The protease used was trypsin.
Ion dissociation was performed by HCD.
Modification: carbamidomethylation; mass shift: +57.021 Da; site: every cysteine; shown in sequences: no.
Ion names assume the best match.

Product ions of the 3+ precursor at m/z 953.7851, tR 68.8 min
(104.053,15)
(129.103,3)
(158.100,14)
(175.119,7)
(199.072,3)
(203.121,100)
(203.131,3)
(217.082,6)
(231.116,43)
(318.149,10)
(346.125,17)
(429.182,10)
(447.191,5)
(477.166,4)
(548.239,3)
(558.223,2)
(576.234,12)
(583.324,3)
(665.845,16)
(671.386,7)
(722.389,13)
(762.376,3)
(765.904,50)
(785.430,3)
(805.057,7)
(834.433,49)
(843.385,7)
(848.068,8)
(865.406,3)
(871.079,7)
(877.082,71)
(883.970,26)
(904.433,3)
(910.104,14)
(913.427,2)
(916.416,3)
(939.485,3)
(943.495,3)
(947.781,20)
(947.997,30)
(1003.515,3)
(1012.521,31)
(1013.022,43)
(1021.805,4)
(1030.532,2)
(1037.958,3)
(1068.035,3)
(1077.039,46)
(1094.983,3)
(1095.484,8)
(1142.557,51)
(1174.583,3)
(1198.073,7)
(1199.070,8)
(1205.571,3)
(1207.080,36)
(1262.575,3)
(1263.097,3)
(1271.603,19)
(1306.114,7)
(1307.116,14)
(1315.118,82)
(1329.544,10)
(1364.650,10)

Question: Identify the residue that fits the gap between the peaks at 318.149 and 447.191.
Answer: The match is glutamate (E): gap 129.042, residue mass 129.043.

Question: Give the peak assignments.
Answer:
104.053 Imm-M
175.119 y1
199.072 internal SE-H2O
203.121 a2
217.082 internal SE
231.116 b2
318.149 b3
346.125 internal SEE
429.182 b4-H2O
447.191 b4
477.166 internal SEEM
548.239 a5
558.223 b5-H2O
576.234 b5
665.845 y13++
671.386 y6
722.389 y14++
765.904 y15++
785.430 y7
834.433 y16++
843.385 b14++
848.068 y23+++
877.082 y24+++
883.970 y17++
910.104 y25+++
939.485 y18-NH3++
943.495 y9
947.781 precursor-H2O+++
947.997 y18++
1003.515 y19-H2O++
1012.521 y19++
1013.022 y19++ 13C
1030.532 y10
1037.958 b19++
1068.035 y20-H2O++
1077.039 y20++
1094.983 b20++
1142.557 y21++
1174.583 y12
1198.073 y22-H2O++
1207.080 y22++
1263.097 y23-NH3++
1271.603 y23++
1306.114 y24-H2O++
1315.118 y24++
1329.544 b11
1364.650 y25++

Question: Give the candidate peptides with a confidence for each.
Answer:
  MVSEEMEEQVHSIRGSSSANPVNSVR, high, 99%